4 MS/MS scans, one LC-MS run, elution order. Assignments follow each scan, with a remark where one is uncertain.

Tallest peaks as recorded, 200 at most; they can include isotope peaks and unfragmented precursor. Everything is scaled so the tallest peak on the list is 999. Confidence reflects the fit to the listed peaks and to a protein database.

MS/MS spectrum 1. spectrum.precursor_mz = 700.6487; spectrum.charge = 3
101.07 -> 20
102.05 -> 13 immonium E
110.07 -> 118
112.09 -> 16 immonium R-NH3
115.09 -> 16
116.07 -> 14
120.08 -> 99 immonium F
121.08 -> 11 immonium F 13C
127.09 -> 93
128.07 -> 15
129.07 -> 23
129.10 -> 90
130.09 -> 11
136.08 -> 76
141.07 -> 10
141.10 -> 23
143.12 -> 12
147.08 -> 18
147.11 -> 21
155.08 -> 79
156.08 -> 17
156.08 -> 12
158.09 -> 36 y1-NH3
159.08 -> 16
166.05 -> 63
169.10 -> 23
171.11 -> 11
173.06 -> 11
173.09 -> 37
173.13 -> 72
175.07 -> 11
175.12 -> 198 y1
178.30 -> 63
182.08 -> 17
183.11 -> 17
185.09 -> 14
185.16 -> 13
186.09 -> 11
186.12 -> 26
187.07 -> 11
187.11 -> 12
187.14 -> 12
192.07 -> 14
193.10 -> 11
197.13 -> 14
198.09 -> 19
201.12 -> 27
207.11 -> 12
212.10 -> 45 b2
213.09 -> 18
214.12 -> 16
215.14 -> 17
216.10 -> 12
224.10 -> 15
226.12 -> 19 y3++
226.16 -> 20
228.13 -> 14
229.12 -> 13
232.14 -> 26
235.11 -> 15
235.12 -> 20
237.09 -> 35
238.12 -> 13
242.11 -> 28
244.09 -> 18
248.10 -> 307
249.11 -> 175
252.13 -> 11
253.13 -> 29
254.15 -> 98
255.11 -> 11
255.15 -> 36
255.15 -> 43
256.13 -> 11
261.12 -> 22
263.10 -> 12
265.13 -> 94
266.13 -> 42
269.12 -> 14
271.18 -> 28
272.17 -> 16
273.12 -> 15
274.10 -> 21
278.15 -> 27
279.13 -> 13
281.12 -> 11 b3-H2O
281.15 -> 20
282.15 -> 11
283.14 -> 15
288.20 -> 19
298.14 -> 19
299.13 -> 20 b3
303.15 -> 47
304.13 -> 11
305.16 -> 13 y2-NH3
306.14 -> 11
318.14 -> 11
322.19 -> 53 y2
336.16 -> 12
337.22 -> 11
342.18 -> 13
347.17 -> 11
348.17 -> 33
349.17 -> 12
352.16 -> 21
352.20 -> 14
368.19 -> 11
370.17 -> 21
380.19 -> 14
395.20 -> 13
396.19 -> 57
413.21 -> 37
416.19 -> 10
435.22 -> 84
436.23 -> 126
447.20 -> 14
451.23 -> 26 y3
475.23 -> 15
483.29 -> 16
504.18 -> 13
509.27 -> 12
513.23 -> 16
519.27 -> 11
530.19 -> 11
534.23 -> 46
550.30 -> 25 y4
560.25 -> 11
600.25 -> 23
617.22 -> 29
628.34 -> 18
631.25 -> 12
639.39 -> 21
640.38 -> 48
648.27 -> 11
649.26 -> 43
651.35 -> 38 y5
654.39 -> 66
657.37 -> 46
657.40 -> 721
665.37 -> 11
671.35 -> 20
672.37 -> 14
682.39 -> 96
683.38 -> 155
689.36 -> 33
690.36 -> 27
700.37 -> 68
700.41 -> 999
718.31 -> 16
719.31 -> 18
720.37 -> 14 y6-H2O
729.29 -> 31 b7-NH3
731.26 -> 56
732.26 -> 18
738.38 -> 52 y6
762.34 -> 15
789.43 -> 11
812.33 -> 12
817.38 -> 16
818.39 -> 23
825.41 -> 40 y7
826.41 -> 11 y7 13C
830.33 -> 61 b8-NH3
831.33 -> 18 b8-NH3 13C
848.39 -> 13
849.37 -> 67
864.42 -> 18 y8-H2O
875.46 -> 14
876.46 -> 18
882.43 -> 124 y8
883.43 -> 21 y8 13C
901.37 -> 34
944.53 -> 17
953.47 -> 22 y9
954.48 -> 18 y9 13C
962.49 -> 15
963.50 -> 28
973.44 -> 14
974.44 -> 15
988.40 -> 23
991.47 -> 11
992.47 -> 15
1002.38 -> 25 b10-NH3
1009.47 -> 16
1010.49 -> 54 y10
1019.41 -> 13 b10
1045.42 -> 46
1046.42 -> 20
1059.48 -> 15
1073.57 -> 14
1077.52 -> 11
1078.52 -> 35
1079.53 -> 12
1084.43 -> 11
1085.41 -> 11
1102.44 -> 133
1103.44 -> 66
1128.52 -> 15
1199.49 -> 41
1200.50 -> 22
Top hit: [Carbamyl]-APSGM[Oxidation]DKTGDAGAGSSTVEFR
Assignment confidence: leaning, 70%
Competing matches: APSGM[Oxidation]DK[Carbamyl]TGDAGAGSSTVEFR - doubtful, 15%
These differ only in where the modification sits.
Species: Scylla paramamosain

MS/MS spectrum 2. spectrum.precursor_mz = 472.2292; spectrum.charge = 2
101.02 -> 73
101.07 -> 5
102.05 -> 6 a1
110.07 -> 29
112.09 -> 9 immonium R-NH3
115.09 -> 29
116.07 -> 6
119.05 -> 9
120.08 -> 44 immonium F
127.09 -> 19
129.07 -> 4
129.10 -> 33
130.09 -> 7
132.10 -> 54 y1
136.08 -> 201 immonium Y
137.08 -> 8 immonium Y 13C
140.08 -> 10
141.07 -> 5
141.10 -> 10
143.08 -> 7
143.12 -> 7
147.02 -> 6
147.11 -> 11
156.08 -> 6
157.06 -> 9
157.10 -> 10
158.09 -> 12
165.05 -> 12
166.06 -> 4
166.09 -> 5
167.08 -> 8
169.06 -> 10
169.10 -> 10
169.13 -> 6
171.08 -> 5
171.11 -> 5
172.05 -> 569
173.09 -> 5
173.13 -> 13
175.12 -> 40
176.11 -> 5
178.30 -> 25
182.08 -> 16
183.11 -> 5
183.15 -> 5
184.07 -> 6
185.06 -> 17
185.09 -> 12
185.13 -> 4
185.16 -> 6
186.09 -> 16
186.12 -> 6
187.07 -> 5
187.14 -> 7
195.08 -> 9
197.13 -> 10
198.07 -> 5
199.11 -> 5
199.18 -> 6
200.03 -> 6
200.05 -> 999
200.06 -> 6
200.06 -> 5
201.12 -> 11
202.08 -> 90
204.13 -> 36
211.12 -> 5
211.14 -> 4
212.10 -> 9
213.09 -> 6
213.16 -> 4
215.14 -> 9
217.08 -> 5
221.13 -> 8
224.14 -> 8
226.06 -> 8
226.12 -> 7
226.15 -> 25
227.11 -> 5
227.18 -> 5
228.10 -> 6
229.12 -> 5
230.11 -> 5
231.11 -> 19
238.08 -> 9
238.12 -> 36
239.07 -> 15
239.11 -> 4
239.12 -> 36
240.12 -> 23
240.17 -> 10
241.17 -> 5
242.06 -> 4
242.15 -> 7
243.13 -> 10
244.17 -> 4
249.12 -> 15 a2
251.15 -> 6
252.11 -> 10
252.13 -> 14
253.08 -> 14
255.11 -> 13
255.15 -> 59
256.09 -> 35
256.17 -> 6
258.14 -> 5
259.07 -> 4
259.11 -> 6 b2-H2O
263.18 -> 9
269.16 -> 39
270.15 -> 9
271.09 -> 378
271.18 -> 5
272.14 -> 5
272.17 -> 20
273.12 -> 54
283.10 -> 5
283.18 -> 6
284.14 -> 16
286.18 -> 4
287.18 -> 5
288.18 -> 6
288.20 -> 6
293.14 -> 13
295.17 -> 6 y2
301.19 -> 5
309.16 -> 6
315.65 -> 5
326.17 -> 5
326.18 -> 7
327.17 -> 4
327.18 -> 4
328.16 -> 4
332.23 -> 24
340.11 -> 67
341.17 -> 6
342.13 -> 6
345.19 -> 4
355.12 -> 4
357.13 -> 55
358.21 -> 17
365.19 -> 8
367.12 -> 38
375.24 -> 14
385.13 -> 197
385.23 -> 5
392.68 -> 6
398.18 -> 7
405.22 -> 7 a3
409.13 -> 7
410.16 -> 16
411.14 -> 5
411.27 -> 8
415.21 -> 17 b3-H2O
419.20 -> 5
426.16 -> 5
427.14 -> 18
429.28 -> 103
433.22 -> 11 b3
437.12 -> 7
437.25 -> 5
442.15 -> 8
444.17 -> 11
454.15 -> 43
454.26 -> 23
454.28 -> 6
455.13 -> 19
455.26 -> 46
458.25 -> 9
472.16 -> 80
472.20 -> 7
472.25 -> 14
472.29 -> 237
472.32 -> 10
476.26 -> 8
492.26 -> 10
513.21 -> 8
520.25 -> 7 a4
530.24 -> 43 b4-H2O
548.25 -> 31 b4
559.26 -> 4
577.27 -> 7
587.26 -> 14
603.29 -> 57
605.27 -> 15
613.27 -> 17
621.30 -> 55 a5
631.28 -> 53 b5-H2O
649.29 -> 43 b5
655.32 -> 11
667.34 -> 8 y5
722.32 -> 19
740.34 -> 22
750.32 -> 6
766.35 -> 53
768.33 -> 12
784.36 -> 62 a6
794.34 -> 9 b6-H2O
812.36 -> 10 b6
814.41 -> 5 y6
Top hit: EFRDTYL
Assignment confidence: doubtful, 30%

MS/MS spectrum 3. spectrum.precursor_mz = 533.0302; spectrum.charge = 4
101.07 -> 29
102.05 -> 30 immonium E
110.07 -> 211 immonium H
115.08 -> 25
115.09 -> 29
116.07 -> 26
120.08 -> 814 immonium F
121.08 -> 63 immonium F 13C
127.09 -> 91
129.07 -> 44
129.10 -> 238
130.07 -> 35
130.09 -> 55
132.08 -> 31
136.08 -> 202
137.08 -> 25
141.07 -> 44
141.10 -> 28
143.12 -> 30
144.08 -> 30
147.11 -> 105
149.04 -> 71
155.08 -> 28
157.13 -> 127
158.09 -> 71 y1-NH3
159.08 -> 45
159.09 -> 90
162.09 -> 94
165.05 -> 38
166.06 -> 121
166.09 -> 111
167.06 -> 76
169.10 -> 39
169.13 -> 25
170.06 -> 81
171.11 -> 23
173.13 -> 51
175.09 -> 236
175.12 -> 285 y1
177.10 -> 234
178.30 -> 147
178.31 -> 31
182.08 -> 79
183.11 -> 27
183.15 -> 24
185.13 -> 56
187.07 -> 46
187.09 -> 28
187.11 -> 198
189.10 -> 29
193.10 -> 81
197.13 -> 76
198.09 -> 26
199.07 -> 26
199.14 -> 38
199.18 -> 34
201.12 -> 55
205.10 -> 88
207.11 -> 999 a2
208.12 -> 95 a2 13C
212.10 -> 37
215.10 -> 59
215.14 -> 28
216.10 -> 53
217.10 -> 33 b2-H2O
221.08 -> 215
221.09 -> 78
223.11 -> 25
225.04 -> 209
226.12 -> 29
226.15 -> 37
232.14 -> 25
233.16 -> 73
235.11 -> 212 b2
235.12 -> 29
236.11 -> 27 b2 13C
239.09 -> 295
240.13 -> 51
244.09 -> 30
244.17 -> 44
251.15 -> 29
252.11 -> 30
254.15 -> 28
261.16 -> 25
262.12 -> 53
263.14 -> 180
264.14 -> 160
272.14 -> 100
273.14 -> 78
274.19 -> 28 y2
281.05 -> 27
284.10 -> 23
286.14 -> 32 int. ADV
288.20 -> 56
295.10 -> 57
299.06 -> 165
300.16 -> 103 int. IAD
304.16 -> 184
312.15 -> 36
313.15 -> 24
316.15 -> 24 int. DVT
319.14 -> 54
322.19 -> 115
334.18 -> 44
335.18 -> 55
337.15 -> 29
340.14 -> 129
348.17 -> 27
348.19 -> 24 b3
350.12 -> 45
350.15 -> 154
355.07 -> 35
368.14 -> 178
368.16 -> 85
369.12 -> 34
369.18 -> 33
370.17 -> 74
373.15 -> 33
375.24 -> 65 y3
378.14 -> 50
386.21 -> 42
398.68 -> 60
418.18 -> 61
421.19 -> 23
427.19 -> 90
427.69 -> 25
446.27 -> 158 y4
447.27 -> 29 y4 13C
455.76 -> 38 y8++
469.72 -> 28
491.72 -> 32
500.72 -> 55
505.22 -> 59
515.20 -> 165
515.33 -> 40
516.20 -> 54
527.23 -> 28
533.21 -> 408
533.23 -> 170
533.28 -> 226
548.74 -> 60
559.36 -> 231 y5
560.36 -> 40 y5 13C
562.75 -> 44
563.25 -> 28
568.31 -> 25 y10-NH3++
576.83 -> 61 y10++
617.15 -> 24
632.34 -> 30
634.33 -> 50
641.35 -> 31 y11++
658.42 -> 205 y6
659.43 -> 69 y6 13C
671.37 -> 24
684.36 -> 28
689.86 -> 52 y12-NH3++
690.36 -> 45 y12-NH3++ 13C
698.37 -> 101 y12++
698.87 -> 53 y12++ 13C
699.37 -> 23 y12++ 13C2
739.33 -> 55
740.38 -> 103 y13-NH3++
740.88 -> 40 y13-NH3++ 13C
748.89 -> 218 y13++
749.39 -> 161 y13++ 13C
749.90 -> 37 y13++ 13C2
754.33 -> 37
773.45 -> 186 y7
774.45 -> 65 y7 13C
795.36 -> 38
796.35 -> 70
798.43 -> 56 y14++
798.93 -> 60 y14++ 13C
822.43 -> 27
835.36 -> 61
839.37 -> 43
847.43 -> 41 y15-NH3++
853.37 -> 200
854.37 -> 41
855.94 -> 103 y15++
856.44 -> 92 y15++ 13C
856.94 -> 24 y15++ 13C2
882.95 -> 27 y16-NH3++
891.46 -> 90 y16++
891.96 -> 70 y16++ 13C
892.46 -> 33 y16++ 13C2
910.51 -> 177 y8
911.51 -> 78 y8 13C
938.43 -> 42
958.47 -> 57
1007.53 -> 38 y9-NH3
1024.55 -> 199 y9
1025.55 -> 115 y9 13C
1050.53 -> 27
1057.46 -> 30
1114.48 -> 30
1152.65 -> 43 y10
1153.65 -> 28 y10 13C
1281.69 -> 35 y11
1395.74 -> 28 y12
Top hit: SFIADVTNEKNHDVLATVR
Assignment confidence: confident, 99%
Modifications: none | Backbone bonds with an ion: 17 of 18 | Species: Scylla paramamosain | Cleavage: one end was not made by the enzyme | Order not fixed by the main ion series: S1-F2

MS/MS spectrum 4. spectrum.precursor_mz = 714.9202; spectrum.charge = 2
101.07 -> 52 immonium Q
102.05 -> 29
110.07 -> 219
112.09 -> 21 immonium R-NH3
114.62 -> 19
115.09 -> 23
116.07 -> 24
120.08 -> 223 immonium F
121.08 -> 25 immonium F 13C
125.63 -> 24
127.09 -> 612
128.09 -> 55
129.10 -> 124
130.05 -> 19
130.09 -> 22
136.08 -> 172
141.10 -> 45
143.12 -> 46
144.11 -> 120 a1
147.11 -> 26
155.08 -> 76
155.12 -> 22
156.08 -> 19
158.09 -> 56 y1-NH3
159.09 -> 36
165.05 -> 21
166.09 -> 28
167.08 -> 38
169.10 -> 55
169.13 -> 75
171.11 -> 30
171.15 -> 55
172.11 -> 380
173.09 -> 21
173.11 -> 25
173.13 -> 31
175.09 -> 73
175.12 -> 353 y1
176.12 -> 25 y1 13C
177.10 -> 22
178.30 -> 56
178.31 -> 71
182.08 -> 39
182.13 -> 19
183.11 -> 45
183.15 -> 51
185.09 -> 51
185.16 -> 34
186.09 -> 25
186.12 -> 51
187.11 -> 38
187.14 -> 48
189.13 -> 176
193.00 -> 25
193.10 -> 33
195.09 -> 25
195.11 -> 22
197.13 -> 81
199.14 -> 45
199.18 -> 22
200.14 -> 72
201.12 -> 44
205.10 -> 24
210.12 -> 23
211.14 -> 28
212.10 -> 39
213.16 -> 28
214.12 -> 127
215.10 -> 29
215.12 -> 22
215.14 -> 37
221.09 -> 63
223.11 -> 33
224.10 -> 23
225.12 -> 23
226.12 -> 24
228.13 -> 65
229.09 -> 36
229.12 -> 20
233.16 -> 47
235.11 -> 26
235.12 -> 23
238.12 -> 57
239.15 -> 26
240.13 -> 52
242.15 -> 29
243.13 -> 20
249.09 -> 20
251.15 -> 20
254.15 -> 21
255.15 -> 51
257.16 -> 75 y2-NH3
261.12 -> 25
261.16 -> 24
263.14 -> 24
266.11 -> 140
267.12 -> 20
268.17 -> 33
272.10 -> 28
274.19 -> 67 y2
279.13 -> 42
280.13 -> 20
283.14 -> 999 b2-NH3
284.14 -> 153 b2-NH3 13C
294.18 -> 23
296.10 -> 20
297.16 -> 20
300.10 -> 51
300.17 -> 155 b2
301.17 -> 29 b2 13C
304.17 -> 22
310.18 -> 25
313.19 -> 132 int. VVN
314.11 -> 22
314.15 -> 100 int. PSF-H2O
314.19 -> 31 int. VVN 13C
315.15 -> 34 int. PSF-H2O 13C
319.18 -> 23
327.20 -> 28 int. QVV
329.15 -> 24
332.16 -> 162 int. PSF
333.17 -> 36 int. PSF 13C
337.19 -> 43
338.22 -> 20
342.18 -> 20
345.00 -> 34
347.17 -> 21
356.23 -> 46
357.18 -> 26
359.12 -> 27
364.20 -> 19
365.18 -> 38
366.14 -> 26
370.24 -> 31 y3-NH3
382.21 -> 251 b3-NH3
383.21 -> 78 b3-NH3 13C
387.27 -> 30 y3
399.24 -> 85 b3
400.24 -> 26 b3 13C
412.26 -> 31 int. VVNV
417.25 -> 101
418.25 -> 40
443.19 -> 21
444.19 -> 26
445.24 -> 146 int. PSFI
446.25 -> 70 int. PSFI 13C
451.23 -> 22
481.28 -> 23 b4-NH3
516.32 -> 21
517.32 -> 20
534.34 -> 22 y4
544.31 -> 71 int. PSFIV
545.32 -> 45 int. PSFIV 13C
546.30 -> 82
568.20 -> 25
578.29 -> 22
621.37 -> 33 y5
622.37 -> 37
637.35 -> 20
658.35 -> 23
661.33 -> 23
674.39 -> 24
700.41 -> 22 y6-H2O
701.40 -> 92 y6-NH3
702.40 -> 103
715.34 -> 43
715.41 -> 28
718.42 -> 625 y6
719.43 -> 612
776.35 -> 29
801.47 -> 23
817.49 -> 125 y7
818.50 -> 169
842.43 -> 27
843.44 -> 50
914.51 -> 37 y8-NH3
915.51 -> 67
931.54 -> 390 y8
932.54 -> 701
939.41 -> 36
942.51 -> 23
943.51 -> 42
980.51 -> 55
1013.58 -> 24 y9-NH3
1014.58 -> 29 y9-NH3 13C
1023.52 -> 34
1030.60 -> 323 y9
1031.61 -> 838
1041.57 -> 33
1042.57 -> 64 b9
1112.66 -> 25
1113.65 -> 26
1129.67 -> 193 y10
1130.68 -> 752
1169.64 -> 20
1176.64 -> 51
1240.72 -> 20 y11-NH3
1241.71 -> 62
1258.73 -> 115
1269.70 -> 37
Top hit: K[Carbamyl]QVVNVPSFIVR
Assignment confidence: tentative, 60%
Competing matches: [Carbamyl]-KQVVNVPSFIVR - doubtful, 25%
These differ only in where the modification sits.
Species: Scylla paramamosain

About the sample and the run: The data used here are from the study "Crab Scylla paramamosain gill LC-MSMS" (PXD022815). The sample was sourced from Scylla paramamosain. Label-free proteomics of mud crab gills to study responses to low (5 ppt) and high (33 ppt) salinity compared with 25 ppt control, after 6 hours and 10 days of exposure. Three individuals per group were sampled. The sample was digested using trypsin. Mass spectrometer Orbitrap Fusion Lumos, fragmentation HCD.